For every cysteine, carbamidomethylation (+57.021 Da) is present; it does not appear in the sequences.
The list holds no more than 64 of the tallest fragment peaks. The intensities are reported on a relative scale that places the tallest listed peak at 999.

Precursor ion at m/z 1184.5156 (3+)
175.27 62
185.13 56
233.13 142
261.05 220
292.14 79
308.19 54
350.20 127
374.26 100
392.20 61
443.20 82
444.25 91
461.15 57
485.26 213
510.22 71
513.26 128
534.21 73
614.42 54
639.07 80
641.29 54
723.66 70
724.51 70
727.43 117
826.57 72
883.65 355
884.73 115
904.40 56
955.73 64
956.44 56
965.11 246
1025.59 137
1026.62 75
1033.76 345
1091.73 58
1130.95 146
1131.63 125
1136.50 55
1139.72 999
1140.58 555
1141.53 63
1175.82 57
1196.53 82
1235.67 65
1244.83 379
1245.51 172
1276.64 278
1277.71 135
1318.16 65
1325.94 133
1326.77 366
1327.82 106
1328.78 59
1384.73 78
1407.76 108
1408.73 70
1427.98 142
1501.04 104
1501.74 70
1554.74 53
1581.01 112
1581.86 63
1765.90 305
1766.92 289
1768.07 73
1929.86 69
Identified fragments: 175.27: y1 | 485.26: y3 | 614.42: y4 | 727.43: y5 | 826.57: y6 | 1025.59: y8 | 513.26: y8++ | 1276.64: y10 | 639.07: y10++ | 1407.76: y11 | 1554.74: y12 | 1765.90: y14 | 883.65: y14++ | 965.11: y15++ | 1033.76: y16++ | 1196.53: y19++ | 1244.83: y20++ | 1325.94: y21++ | 1501.04: y24++ | 1581.01: y25++ | 261.05: b2 | 392.20: b3 | 350.20: b5++ | 1235.67: y20-H2O++ | 374.26: b3-H2O | 534.21: b4-H2O | 233.13: a2 | 1139.72: y9 or y18++ | 1026.62: y8 isotope | 1277.71: y10 isotope | 1408.73: y11 isotope | 1766.92: y14 isotope
Peptide: EMMCFSDYPIPDHYPNFMHNAQVLEYFR
Confidence: confident, 99%
Alternative assignments: -
Modifications: only the fixed ones
Calculated monoisotopic mass: 3550.5243 Da
Precursor error: +0.2 ppm
Bonds covered: 19 of 27
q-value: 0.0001
Species: Homo sapiens
Order not shown by the fragments: E1-M2, S6-D7, I10-D12, P15-N16, H19-N20, A21-Q22, Y26-F27

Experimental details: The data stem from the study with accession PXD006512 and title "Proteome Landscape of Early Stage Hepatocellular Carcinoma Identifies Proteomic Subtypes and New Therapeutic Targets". Source species: Homo sapiens. Proteins were digested with trypsin. The instrument was Orbitrap Fusion, and the fragmentation method was HCD. Fragment tolerance: 0.5 m/z.